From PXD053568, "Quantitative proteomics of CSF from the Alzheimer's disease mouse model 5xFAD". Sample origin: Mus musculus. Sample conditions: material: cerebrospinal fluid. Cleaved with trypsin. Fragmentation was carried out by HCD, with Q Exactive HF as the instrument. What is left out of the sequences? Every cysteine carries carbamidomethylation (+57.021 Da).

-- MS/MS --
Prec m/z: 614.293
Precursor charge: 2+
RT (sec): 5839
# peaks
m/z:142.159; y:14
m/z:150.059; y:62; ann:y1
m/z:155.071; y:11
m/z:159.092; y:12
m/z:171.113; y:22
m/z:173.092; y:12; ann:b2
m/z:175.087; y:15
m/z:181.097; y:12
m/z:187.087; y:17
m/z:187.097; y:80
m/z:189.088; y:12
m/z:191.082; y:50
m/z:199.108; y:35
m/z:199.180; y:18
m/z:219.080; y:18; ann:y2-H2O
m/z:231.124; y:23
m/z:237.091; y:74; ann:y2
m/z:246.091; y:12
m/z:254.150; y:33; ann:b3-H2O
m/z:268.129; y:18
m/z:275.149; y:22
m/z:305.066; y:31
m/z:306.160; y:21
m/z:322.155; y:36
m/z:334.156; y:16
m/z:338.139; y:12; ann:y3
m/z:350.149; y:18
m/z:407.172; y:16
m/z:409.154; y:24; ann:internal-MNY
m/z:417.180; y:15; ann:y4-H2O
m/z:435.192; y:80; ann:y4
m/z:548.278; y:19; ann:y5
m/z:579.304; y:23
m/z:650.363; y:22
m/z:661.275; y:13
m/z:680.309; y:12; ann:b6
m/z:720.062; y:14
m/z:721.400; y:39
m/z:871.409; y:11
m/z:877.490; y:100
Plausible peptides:
1) ATVMNYLPTSM (very high)
Chemical formula: C53H86N12O17S2
Calculated monoisotopic mass: 1226.5675 Da
Measured neutral mass: 1226.571 Da
Specificity: one end was not made by the enzyme